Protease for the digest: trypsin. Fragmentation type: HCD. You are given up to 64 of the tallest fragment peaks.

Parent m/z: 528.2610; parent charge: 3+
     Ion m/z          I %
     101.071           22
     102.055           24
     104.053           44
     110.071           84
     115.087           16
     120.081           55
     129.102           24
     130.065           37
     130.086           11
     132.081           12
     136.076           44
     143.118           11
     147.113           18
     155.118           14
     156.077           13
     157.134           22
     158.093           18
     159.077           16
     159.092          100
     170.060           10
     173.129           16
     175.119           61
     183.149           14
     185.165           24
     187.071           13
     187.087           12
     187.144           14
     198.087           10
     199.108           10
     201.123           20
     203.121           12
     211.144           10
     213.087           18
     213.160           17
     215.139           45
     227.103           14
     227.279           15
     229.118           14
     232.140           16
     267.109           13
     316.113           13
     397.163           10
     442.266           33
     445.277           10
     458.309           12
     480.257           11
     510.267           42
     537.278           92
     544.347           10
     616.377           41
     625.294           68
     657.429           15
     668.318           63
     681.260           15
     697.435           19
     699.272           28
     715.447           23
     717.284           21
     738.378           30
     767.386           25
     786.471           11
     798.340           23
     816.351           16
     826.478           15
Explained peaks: 175.119 y1+ +R, 510.267 y4+ +ATY, 625.294 y5+ +D, 738.378 y6+ +L, 158.093 y1-NH3+, 136.076 immonium Y, 159.092 immonium W
ID: VNASWTWLDATYR, 90%
PTMs: none | Monoisotopic mass: 1581.7576 Da | Precursor mass error: +2.3 ppm | Share of listed intensity explained: 23% | Bond coverage: 4 of 12 | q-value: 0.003 | Order not shown by the fragments: V1-W7, A10-Y12